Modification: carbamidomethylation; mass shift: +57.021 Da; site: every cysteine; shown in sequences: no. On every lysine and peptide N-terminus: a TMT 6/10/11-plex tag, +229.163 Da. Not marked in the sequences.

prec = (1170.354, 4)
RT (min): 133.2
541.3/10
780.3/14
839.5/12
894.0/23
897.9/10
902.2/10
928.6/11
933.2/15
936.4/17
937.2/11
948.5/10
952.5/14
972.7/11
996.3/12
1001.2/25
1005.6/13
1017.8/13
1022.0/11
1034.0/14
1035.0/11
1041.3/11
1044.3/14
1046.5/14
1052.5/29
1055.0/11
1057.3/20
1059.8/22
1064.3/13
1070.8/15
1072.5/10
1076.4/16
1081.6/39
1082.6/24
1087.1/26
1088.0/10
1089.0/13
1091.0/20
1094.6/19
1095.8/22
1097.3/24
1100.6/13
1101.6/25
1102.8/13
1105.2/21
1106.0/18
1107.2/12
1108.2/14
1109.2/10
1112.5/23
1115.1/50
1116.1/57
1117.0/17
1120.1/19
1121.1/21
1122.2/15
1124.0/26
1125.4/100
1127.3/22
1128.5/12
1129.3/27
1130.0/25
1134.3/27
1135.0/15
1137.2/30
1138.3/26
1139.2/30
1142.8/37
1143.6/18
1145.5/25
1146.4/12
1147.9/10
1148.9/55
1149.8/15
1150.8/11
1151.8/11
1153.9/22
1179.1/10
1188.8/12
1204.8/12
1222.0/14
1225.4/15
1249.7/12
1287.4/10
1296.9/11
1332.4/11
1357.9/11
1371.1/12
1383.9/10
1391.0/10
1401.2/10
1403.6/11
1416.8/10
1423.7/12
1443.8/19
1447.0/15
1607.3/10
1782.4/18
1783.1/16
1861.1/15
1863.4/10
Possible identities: {"FYSQQNQPNLDTQSGPESLLNSQSPESKPQTPSQTK": "90%"}
Chemical formula: C193[13C]12H324N51[15N]3O70 | Backbone bonds with an ion: 7 of 35 | Protein's organism: Homo sapiens | Stretches of unproven order: F1-Q7, P8-N9, L10-G15, P16-L20, N21-Q23, P25-K28, P29-K36
Matched peaks: y16 2+ 1101.6 | y21 2+ 1371.1 | y27 3+ 1115.1 | b7 1125.4 | b23 2+ 1403.6 | b24 2+ +S 1447.0 | b28 2+ 1782.4

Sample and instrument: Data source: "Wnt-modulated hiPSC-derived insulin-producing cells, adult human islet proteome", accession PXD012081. The sample was obtained from Homo sapiens. Experimental condition: run type: fraction series; material: hiPSC-derived pancreatic endocrine cells and adult pancreatic islets (mixed in TMT pool); extract: basic pH reversed-phase peptide fraction. The peptides result from digestion with trypsin. Peptides were fragmented with CID and the spectra were recorded on Orbitrap Fusion. Fragment tolerance: 0.5 m/z.